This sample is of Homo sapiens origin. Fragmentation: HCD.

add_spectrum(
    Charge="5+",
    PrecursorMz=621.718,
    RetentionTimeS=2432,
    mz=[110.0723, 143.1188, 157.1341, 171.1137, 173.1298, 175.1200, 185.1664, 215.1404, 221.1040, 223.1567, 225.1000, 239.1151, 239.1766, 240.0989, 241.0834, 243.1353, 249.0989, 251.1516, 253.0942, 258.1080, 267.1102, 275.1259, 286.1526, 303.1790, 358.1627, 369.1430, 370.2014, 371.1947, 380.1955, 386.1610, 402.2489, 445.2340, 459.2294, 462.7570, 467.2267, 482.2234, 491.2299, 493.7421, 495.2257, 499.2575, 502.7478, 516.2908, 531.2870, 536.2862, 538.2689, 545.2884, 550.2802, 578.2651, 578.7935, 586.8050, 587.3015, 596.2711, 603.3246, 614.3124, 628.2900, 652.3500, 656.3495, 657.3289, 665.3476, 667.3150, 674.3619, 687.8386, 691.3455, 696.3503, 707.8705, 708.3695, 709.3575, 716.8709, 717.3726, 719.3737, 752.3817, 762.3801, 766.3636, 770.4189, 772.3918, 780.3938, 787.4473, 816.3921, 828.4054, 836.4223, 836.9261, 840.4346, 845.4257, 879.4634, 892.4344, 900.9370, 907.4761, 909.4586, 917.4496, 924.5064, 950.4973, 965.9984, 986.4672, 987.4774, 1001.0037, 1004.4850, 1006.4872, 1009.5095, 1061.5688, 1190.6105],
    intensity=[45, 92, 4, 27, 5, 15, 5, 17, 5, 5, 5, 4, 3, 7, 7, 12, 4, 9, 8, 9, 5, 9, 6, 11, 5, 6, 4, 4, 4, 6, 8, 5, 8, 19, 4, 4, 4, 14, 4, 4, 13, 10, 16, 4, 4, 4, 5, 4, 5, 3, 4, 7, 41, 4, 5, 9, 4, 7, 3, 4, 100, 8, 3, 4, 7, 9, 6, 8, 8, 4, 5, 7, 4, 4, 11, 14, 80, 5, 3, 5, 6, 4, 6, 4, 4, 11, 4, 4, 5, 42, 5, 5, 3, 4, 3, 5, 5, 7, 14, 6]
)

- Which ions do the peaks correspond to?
  175.1200	y1 +R
303.1790	y2 +Q
402.2489	y3 +V
516.2908	y4 +N
603.3246	y5 +S
674.3619	y6 +A
787.4473	y7 +L
924.5064	y8 +H
462.7570	y8++
1061.5688	y9 +H
531.2870	y9++
1190.6105	y10 +E
652.3500	y11++ +I
716.8709	y12++ +E
845.4257	y14++ +EQ
909.4586	y15++ +Q
965.9984	y16++ +L
1009.5095	y17++ +S
171.1137	b2 +AV
879.4634	b8
950.4973	b9 +A
708.3695	b13++
836.9261	b15++ +EQ
286.1526	y2-NH3
656.3495	y6-H2O
657.3289	y6-NH3
770.4189	y7-NH3
907.4761	y8-NH3
586.8050	y10-H2O++
587.3015	y10-NH3++
707.8705	y12-H2O++
772.3918	y13-NH3++
836.4223	y14-H2O++
900.9370	y15-NH3++
1001.0037	y17-NH3++
578.7935	b11-H2O++
828.4054	b15-NH3++
892.4344	b16-H2O++
143.1188	a2
215.1404	TL internal
221.1040	HT-H2O internal
223.1567	HL-CO internal
225.1000	HS internal
239.1151	HT internal
240.0989	QE-H2O internal
243.1353	LE internal
249.0989	EH-H2O internal
251.1516	HL internal
253.0942	DH internal
258.1080	QE internal
267.1102	EH internal
275.1259	HH internal
358.1627	LED internal
371.1947	LQE internal
380.1955	IEH internal
467.2267	DHTL internal
495.2257	LEDH internal
499.2575	LQEQ internal
110.0723	immonium H
717.3726	y12++ iso1

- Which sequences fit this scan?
  AVLEDHTLAHSLQEQEIEHHLASNVQR
Confidence: confident, 99%
Alternative assignments: none in contention

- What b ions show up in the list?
  b2, b8, b9, b13 and b15.